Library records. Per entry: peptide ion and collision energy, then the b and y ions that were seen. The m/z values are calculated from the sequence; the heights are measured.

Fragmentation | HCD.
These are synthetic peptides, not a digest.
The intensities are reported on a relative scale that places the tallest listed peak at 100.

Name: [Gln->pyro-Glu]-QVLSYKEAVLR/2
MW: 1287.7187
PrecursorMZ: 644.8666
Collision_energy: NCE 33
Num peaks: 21
175.119 50 y1
211.108 6 b2
288.203 21 y2
324.192 53 b3
358.227 29 y6++
387.271 18 y3
411.224 46 b4
439.758 29 y7++
458.309 65 y4
483.274 62 y8++
539.816 33 y9++
574.287 2 b5
587.351 100 y5
589.351 1 y10++
715.446 77 y6
831.425 6 b7
878.509 38 y7
902.462 3 b8
965.541 46 y8
1001.530 2 b9
1078.625 5 y9

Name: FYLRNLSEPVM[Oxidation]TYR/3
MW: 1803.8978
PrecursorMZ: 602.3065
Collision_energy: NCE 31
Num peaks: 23
175.119 10 y1
311.139 15 b2
338.182 5 y2
343.171 3 y5++
391.697 100 y6++
404.229 3 b6++
439.230 20 y3
447.745 4 b7++
512.267 1 b8++
560.793 3 b9++
580.324 7 b4
586.265 53 y4
685.334 21 y5
691.348 4 y11++
694.367 12 b5
747.890 37 y12++
782.387 83 y6
807.451 18 b6
829.422 13 y13++
894.483 22 b7
911.429 10 y7
998.461 5 y8
1023.526 67 b8

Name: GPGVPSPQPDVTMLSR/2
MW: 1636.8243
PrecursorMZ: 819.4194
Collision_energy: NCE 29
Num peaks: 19
155.081 5 b2
212.103 19 b3
311.171 25 b4
408.224 1 b5
495.256 4 b6
572.295 35 y10++
607.323 2 y5
615.811 4 y11++
664.337 38 y12++
706.392 5 y6
713.872 3 y13++
720.367 2 b8
790.909 1 y15++
918.471 31 y8
1046.530 2 y9
1143.583 20 y10
1230.615 6 y11
1327.667 100 y12
1483.757 2 y14

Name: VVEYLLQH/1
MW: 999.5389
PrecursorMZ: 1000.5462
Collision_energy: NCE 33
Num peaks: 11
156.077 100 y1
199.144 51 b2
284.135 35 y2
328.187 94 b3
397.219 57 y3
491.250 69 b4
510.303 26 y4
604.334 71 b5
673.367 23 y5
717.418 25 b6
802.409 16 y6

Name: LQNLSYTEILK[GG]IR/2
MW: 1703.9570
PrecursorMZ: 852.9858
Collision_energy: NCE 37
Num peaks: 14
175.119 29 y1
242.150 70 b2
288.203 11 y2
356.193 46 b3
530.341 19 y3
643.425 27 y4
756.509 30 y5
885.552 28 y6
986.599 60 y7
1062.547 2 b9
1149.663 57 y8
1236.695 100 y9
1349.779 22 y10
1463.822 42 y11

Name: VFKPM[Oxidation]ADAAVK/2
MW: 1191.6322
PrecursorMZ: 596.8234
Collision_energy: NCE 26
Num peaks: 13
147.113 12 y1
246.181 4 y2
247.144 8 b2
375.239 6 b3
388.255 10 y4
409.707 6 y8++
473.755 49 y9++
547.289 12 y10++
805.391 6 b7
818.408 100 y8
946.503 10 y9
947.466 12 b9
1046.534 8 b10

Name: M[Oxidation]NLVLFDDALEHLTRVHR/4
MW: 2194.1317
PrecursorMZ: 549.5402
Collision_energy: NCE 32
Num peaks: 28
175.119 24 y1
261.165 6 y6+++
262.086 38 b2
306.851 5 y7+++
312.178 3 y2
334.701 3 y5++
375.170 50 b3
387.560 9 y9+++
391.243 5 y6++
411.246 13 y3
449.581 8 y11+++
459.773 29 y7++
474.238 25 b4
487.923 5 y12+++
524.294 50 y8++
536.946 19 y13+++
574.641 11 y14+++
580.836 55 y9++
587.322 14 b5
607.664 2 y15+++
616.355 54 y10++
673.868 62 y11++
731.381 100 y12++
734.391 2 b6
804.916 83 y13++
861.458 37 y14++
910.992 6 y15++
964.444 2 b8

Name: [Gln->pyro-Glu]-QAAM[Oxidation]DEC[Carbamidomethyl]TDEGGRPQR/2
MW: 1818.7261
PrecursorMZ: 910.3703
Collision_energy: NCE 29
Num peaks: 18
175.119 9 y1
401.149 7 b4
457.726 3 y8++
508.249 1 y9++
516.176 7 b5
588.265 17 y10++
645.218 10 b6
652.786 100 y11++
670.374 13 y6
710.299 6 y12++
783.817 2 y13++
799.417 25 y7
805.249 2 b7
819.336 1 y14++
914.444 2 y8
1021.324 1 b9
1420.510 5 b13
1645.622 1 b15

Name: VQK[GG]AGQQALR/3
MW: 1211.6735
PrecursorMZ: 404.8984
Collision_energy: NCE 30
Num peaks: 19
175.119 57 y1
228.134 38 b2
235.640 6 b3++
288.203 42 y2
299.669 8 b5++
308.182 13 y5++
359.240 83 y3
363.698 9 b6++
372.212 4 y7++
470.272 36 b3
487.299 100 y4
493.281 23 y8++
519.788 5 b9++
541.309 9 b4
598.331 16 b5
615.357 16 y5
672.379 66 y6
726.389 29 b6
743.416 56 y7

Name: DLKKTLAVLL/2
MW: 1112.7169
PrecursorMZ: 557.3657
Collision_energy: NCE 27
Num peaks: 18
132.102 14 y1
229.118 28 b2
245.186 71 y2
344.254 3 y3
357.213 2 b3
415.292 1 y4
435.276 30 b8++
443.310 10 y8++
485.308 3 b4
491.818 100 b9++
499.852 26 y9++
586.356 3 b5
699.440 9 b6
757.518 6 y7
770.477 15 b7
869.545 67 b8
885.613 6 y8
982.630 12 b9